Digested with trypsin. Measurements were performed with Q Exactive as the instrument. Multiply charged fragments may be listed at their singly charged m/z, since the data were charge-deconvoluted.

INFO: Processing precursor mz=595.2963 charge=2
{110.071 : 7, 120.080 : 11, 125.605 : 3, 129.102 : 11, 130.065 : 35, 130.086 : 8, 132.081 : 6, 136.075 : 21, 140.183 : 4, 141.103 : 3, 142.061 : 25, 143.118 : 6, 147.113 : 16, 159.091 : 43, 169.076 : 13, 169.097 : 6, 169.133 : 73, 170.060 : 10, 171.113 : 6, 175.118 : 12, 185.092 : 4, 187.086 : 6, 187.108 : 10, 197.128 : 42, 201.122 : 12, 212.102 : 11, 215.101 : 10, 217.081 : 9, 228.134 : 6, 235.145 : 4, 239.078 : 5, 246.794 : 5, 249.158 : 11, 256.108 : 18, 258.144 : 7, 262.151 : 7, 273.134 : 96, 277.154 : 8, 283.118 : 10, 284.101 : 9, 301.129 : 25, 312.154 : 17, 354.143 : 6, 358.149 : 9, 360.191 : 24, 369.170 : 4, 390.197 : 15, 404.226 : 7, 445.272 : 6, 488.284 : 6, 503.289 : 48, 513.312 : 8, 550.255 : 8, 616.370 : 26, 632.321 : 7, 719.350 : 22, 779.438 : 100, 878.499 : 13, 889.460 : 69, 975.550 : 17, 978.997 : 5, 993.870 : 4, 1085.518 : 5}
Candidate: NWGLSELNEK (confidence 99%)
Modifications: none; Molecular formula: C52H80N14O18; Calculated mass: 1188.5775 Da; Matched intensity: 37%; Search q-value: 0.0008
Peak identities: 129.102 -> y1-H2O, 130.086 -> y1-NH3, 147.113 -> y1, 159.091 -> immonium W, 258.144 -> y2-H2O, 273.134 -> a2, 283.118 -> b2-H2O, 284.101 -> b2-NH3, 301.129 -> b2, 358.149 -> b3, 390.197 -> y3, 503.289 -> y4, 632.321 -> y5, 719.350 -> y6, 889.460 -> y8